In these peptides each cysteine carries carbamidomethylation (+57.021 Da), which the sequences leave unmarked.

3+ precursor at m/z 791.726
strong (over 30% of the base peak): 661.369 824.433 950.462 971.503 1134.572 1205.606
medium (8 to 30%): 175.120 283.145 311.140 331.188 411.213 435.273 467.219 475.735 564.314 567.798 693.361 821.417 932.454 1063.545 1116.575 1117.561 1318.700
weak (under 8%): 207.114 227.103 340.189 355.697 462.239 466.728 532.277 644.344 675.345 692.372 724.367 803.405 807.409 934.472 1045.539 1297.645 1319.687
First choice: no reliable match
Measured neutral mass: 2372.156 Da

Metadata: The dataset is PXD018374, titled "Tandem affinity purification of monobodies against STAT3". Species sampled: Homo sapiens. TAP elution with HCl, SDS-PAGE, 4 gel slices per lane, in-gel trypsin digestion, StageTip desalting, Dionex nanoUPLC C18 coupled to Q Exactive, data-dependent HCD acquisition. Run on Q Exactive.